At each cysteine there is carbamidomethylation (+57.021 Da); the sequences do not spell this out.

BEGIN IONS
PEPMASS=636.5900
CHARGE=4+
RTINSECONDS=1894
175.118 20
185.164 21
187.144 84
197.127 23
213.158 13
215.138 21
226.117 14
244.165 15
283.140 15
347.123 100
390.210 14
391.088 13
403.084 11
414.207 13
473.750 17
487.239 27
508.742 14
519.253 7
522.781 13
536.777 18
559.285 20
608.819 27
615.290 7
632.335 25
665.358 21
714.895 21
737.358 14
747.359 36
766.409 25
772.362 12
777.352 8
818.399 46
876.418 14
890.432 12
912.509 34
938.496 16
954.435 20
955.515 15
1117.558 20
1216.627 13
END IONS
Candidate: [+43.0058]-VKDRDDFPVVLVGNKADLESQR (confidence 90%)
Modified residues: carbamylation on the N-terminus
Calculated mass: 2542.3140 Da
Precursor error: +6.6 ppm
Bonds covered: 13 of 21
Taxon: Homo sapiens
Precursor neutral mass: 2542.331 Da
Order taken from the database: V1-D6, F7-P8, G13-N14, S20-Q21
Annotated peaks:
175.118,y1+
390.210,y3+
519.253,y4+
632.335,y5+
747.359,y6+
818.399,y7+
473.750,y8++
1117.558,y10+
559.285,y10++
1216.627,y11+
608.819,y11++
665.358,y12++
714.895,y13++
772.362,b6+
508.742,b8++

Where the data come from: The material is from Homo sapiens. The sample: material: lung tissue; clinical group: adjacent non-tumor lung; method: label-free LC-MS/MS, Q Exactive, basic reversed-phase fractionation; fraction: bRPLC fraction 05. Cleavage enzyme: trypsin. Fragmentation = HCD.